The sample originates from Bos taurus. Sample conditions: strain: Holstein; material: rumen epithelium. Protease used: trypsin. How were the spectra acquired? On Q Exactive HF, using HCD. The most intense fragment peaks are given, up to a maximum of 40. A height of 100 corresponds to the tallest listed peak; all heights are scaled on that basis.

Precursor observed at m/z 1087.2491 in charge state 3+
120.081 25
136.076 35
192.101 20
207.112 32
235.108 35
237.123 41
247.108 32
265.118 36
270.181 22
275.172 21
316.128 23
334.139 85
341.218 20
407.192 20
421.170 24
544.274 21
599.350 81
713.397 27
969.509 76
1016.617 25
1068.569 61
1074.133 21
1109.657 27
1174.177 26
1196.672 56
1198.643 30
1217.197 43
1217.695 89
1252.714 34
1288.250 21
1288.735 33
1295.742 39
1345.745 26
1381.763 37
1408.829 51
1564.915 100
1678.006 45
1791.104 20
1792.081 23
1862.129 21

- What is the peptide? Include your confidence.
  YTSFADAASQADGLALIGVLVKVGQANPNLQK
How sure: near certain, 99%
Other candidates: none close

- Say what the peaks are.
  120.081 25 immonium F
136.076 35 immonium Y
192.101 20 unassigned
207.112 32 internal SF-CO
235.108 35 internal SF
237.123 41 a(2)+
247.108 32 b(2)-H2O+
265.118 36 b(2)+
270.181 22 internal IGV
275.172 21 y(2)+
316.128 23 unassigned
334.139 85 b(3)-H2O+
341.218 20 unassigned
407.192 20 internal TSFA
421.170 24 internal SFAD
544.274 21 unassigned
599.350 81 y(5)+
713.397 27 y(6)+
969.509 76 y(9)+
1016.617 25 y(20)++
1068.569 61 y(10)+
1074.133 21 y(21)++
1109.657 27 y(22)++
1174.177 26 unassigned
1196.672 56 y(11)+
1198.643 30 unassigned
1217.197 43 y(24)++
1217.695 89 y(24)++ M+1
1252.714 34 y(25)++
1288.250 21 unassigned
1288.735 33 unassigned
1295.742 39 y(12)+
1345.745 26 y(27)++
1381.763 37 unassigned
1408.829 51 y(13)+
1564.915 100 y(15)+
1678.006 45 y(16)+
1791.104 20 y(17)+
1792.081 23 unassigned
1862.129 21 y(18)+

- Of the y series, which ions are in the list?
  y2, y5, y6, y9, y10, y11, y12, y13, y15, y16, y17, y18, y20, y21, y22, y24, y25 and y27.

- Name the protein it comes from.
  Carbonic anhydrase (LOC100847874, A0A0A0MP99), residues 129 to 160.

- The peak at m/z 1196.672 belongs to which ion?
  At m/z 1196.672: y(11)+, corresponding to the last 11 residues (KVGQANPNLQK), charge 1+.

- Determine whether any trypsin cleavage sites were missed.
  Missed cleavage count: 1; located after K22.